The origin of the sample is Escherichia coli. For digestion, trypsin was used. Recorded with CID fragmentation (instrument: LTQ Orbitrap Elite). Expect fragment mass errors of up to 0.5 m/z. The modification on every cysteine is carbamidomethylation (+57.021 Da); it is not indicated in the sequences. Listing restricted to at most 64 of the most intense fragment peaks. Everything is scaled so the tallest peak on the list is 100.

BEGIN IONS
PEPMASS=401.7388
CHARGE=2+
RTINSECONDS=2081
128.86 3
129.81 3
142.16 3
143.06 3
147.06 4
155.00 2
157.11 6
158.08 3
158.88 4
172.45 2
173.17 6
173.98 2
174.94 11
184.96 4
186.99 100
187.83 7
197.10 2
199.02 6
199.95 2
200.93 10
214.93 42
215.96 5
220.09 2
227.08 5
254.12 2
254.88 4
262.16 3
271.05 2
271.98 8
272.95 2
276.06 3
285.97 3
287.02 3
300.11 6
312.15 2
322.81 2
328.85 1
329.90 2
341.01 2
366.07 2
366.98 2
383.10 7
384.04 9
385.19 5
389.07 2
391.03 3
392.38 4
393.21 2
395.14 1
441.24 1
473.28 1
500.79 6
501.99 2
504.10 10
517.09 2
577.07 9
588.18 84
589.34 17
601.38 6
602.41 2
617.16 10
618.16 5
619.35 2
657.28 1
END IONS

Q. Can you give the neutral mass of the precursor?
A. With 1.00728 as the proton mass, (m/z − 1.00728) × 2 = 801.463 Da.

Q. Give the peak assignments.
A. 147.06 is y1 +K, 276.06 is y2 +E, 588.18 is y5 +AQL, 214.93 is b2 +TI, 197.10 is b2-H2O, 186.99 is a2, 589.34 is y5 M+1

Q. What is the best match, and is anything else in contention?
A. TIAQLEK 90%

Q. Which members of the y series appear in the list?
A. y1, y2 and y5.